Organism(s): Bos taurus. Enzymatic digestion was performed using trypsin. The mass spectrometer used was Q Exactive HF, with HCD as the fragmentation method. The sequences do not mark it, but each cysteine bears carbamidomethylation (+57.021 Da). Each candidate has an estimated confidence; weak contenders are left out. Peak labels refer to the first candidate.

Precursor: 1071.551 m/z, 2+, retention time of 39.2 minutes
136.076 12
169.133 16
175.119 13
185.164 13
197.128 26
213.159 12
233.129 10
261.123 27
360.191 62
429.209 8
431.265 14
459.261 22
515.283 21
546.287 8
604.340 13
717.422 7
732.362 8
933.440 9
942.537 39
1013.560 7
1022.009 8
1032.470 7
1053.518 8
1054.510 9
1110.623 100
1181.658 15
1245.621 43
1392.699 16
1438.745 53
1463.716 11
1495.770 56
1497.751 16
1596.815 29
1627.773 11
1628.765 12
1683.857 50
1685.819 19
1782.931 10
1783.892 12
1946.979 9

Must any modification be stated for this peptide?
No.

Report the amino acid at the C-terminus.
Arginine (R).

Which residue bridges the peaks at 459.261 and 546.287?
The gap comes to 87.026. The residue that fits is serine (S), residue mass 87.032.

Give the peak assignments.
- y1+ +R, 175.119
- y5+, 604.340
- y6+ +L, 717.422
- y8+ +PQ, 942.537
- y9+ +A, 1013.560
- y10+ +P, 1110.623
- y11+ +A, 1181.658
- y13+ +PC, 1438.745
- y14+ +G, 1495.770
- y15+ +T, 1596.815
- y16+ +S, 1683.857
- y17+ +V, 1782.931
- y19++ +PY, 1022.009
- b2+ +VP, 197.128
- b3+ +Y, 360.191
- b4+ +V, 459.261
- b5+ +S, 546.287
- b10+, 1032.470
- a2+, 169.133
- a4+, 431.265
- internal-PY-CO, 233.129
- internal-PY, 261.123
- imm Y, 136.076

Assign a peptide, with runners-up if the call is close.
VPYVSTGPCAPAPQLSTQIR
Reliability: 99%

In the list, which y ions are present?
y1, y5, y6, y8, y9, y10, y11, y13, y14, y15, y16, y17 and y19.

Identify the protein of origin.
Keratin 36 (KRT36, F1MI98), residues 416 to 435.

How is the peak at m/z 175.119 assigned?
m/z 175.119 is due to y1+, that is, the last residue (R), charge 1+.

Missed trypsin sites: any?
No missed cleavages.